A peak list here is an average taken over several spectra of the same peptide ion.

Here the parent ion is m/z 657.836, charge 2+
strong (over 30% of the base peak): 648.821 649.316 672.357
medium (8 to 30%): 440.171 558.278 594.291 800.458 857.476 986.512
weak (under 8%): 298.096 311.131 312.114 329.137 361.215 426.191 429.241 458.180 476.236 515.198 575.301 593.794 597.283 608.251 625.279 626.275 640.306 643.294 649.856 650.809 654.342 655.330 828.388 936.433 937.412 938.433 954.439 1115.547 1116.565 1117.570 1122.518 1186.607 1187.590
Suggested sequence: QAEEGKPVDSVR
ID confidence: 0.99
Alternative assignments: nothing close
Mods: none; Molecular formula: C54H91N17O21
Matched peaks: precursor-NH3++ 649.32, y6 672.36, precursor-H2O++ 648.82, y8 857.48, y9 986.51, y10++ 558.28, b4-H2O 440.17, y7 800.46, y11++ M+1 594.29, b3 329.14, y11++ 593.79, y10 1115.55, b4 458.18, b3-NH3 312.11, b6 643.29, y8++ 429.24, b6-H2O 625.28, b9 954.44, y3 361.22, b9-NH3 937.41, y6-NH3 655.33, b5 515.20, b6-NH3 626.28, b9-H2O 936.43, y4 476.24, b3-H2O 311.13, y10 M+1 1116.57, y6-H2O 654.34, b11-H2O 1122.52, y5 575.30, y11 1186.61

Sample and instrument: Biological source: Zea mays. Fragmentation type: CID.